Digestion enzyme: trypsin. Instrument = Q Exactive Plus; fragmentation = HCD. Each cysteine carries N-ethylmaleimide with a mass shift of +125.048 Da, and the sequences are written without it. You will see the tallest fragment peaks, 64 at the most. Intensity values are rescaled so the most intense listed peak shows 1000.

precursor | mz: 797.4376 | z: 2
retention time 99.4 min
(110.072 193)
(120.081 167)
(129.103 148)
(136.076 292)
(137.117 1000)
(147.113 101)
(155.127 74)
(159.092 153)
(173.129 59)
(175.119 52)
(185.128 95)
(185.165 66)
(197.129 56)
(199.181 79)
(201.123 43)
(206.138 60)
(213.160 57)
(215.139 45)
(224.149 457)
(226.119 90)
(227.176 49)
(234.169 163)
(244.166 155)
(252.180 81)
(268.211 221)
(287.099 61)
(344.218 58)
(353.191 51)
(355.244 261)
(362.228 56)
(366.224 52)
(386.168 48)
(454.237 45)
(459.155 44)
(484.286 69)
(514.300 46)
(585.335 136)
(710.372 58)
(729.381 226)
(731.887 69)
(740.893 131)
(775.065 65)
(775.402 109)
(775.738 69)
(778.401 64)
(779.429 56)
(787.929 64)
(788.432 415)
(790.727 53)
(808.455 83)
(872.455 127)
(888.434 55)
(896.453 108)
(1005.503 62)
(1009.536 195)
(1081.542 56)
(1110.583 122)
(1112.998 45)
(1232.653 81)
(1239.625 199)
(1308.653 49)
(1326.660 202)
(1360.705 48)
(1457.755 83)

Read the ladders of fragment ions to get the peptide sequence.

The uncharged mass of the precursor at m/z 797.4376 (2+) is 1592.861 Da.

Stepping through the y ions from the C-terminus, beginning from water plus a proton (19.018):
y 268.211: +249.193 = an unresolved gap
y 355.244: +87.033 = S
y 484.286: +129.042 = E
y 585.335: +101.049 = T
y 1232.653: +647.318 = an unresolved gap
y 1360.705: +128.052 = Q
y 1457.755: +97.050 = P
Remaining mass between the last y ion and MH+: 136.11 = K(+8.01)

b-ion ladder, read starting at the N-terminus, from a single proton (1.007):
b 234.169: +233.162 = an unresolved gap
b 362.228: +128.059 = Q
b 710.372: +348.144 = an unresolved gap
b 896.453: +186.081 = W
b 1009.536: +113.083 = L/I
b 1110.583: +101.047 = T
b 1239.625: +129.042 = E
b 1326.660: +87.035 = S
Delta (MH+ - H2O - last b): 249.20 = an unresolved gap

Together the steps give K(+8)PQ[gap 348.144]WLTES[gap 249.193], with each open stretch written as its mass. L is written for L/I.

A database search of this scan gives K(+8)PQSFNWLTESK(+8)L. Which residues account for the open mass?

- SFN: calculated 348.143, observed 348.144
- K(+8)L: calculated 249.193, observed 249.193
Its calculated mass is 1592.853 Da, and the precursor gives 1592.861.

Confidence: 0.99
Annotation: 268.211 = y2; 355.244 = y3; 484.286 = y4; 585.335 = y5; 1232.653 = y10; 1360.705 = y11; 1457.755 = y12; 729.381 = y12^2; 234.169 = b2; 362.228 = b3; 710.372 = b6; 896.453 = b7; 1009.536 = b8; 1110.583 = b9; 1239.625 = b10; 1326.660 = b11; 731.887 = b12^2; 344.218 = b3-H2O; 1308.653 = b11-H2O; 788.432 = prec-H2O^2; 197.129 = int. LT-H2O; 206.138 = int. SK(+8)-H2O; 215.139 = int. LT; 224.149 = int. SK(+8); 226.119 = int. PQ; 353.191 = int. ESK(+8); 454.237 = int. TESK(+8); 120.081 = imm. F; 159.092 = imm. W